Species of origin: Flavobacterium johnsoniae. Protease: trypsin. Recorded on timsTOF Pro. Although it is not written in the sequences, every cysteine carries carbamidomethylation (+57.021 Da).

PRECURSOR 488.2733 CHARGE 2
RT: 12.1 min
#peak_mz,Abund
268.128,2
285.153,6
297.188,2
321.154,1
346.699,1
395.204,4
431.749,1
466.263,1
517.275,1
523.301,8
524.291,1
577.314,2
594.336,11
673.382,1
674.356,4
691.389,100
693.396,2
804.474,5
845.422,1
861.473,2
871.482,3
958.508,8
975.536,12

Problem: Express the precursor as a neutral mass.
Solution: (m/z − 1.00728) × 2 = 974.532 Da.

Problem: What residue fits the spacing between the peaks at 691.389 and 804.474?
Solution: Observed difference: 113.085. Matching residue: leucine or isoleucine (L/I). Residue mass: 113.084.

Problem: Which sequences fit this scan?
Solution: NGLPAKGYR
Estimated probability: 99%
Not ruled out: -

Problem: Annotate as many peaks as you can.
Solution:
| m/z | ion |
|---|---|
| 268.128 | b3-NH3 |
| 285.153 | b3 |
| 321.154 | y2-NH3 |
| 395.204 | y3 |
| 517.275 | int. PAKGY |
| 523.301 | y4 |
| 577.314 | y5-NH3 |
| 594.336 | y5 |
| 674.356 | y6-NH3 |
| 691.389 | y6 |
| 804.474 | y7 |
| 975.536 | precursor |

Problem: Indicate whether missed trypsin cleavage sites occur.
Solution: Yes, 1; the enzyme did not cut after K6.

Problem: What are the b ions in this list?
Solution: b3.

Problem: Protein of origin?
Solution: Large ribosomal subunit protein uL2 (rplB, A5FMZ7), residues 248 to 256.

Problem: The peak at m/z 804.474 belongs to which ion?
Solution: The identity of the m/z 804.474 peak is y7: the last 7 residues (LPAKGYR), charge 1+.